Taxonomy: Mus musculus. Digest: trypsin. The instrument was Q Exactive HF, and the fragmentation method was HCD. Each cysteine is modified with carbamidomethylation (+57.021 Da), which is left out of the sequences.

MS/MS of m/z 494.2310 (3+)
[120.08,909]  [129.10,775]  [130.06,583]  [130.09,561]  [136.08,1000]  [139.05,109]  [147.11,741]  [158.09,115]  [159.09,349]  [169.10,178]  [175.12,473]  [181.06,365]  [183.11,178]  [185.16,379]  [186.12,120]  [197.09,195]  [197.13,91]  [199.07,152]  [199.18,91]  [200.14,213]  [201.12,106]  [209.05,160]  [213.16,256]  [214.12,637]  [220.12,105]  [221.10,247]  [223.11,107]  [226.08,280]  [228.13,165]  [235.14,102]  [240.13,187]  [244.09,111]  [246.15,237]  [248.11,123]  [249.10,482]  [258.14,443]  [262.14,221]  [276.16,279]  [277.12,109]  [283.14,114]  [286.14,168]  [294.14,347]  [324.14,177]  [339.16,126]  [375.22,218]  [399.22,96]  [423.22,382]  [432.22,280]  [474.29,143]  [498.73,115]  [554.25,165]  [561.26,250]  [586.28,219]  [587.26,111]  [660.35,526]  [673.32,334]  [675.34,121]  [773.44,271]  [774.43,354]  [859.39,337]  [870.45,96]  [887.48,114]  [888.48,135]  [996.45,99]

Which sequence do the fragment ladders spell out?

Precursor m/z = 494.2310, charge = 3+, neutral mass = 1479.671 Da.

Stepping through the y ions from the C-terminus, beginning from water plus a proton (19.018):
y1 147.11: +128.09 = K
y2 276.16: +129.05 = E
y3 423.22: +147.06 = F
y4 586.28: +163.06 = Y
y5 673.32: +87.04 = S
y6 859.39: +186.07 = W
y7 996.45: +137.06 = H
From the last y ion to the whole peptide (MH+): 484.23 = residues not identified by this step

That gives <gap 484.23>HWSYFEK; these steps do not settle the rest.

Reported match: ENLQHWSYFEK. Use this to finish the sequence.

Gap 484.23 -> ENLQ (484.228)
Its calculated mass is 1479.678 Da, and the precursor gives 1479.671.

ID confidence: 99%
Ions assigned: 147.11 [y1] | 276.16 [y2] | 423.22 [y3] | 586.28 [y4] | 673.32 [y5] | 859.39 [y6] | 996.45 [y7] | 498.73 [y7++] | 244.09 [b2] | 129.10 [y1-H2O] | 130.09 [y1-NH3] | 258.14 [y2-H2O] | 554.25 [y8-NH3++] | 226.08 [b2-H2O] | 339.16 [b3-H2O] | 120.08 [imm F] | 136.08 [imm Y] | 159.09 [imm W]